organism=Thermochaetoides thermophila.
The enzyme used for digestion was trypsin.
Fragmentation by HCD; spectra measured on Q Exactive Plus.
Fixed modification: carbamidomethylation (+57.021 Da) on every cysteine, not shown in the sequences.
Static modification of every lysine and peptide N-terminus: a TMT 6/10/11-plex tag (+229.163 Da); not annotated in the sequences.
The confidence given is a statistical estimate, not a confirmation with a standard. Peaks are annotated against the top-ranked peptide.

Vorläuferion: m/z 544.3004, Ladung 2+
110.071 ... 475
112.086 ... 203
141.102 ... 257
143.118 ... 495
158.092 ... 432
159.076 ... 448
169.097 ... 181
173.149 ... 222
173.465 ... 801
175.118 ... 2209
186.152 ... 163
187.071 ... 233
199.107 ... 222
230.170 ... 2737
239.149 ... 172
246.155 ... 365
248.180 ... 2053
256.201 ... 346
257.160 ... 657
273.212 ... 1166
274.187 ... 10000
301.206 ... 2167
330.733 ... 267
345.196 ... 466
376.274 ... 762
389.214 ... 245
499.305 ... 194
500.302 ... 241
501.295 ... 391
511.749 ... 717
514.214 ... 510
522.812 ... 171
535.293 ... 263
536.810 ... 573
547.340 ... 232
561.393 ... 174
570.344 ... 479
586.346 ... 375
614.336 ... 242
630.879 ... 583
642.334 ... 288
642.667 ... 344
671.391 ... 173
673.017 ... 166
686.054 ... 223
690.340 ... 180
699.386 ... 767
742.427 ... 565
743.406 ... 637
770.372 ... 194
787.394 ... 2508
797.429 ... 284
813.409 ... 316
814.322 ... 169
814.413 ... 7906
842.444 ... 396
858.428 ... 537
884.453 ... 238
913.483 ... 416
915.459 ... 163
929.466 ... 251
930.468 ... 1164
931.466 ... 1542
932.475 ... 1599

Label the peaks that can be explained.
m/z 175.118: y1 +R
m/z 274.187: y2 +V
m/z 389.214: y3 +D
m/z 690.340: y6 +TAE
m/z 787.394: y7 +P
m/z 301.206: b1 +A
m/z 499.305: b3 +PT
m/z 570.344: b4 +A
m/z 699.386: b5 +E
m/z 814.413: b6 +D
m/z 913.483: b7 +V
m/z 158.092: y1-NH3
m/z 257.160: y2-NH3
m/z 770.372: y7-NH3
m/z 273.212: a1
m/z 671.391: a5
m/z 535.293: prec-H2O++
m/z 199.107: PT internal
m/z 514.214: PTAED internal
m/z 112.086: imm R-NH3
m/z 230.170: cleaved tag

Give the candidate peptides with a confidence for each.
APTAEDVR - 0.99